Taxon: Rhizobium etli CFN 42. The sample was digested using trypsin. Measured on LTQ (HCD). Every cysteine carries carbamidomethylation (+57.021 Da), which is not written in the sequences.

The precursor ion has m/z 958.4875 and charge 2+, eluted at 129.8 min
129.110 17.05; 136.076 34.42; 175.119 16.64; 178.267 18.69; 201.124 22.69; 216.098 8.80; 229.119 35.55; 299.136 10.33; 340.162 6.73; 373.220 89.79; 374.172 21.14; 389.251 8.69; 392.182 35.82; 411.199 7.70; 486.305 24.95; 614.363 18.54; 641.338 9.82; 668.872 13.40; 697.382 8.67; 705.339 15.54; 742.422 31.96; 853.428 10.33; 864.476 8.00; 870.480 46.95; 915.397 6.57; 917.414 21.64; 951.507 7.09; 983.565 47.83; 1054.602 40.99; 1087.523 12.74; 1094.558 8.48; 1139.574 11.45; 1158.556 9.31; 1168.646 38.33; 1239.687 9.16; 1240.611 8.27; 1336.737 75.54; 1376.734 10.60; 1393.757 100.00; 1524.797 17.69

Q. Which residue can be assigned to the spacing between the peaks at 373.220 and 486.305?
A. The separation is 113.085, consistent with leucine or isoleucine (L/I) at residue mass 113.084.

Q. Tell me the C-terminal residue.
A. Arginine (R).

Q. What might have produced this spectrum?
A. {"EVYMGPANALQQQLPTR": 0.99}

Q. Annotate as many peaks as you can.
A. 136.076 Imm-Y; 175.119 y1; 201.124 a2; 229.119 b2; 340.162 internal GPAN; 373.220 y3; 374.172 b3-H2O; 392.182 b3; 486.305 y4; 614.363 y5; 668.872 y12 2+; 697.382 y13 2+; 742.422 y6; 870.480 y7; 915.397 b9-H2O; 983.565 y8; 1054.602 y9; 1168.646 y10; 1239.687 y11; 1336.737 y12; 1376.734 y13-NH3; 1393.757 y13; 1524.797 y14

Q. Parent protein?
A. Sugar ABC transporter, substrate-binding protein (RHE_PF00565, Q2JY83), residues 343 to 359.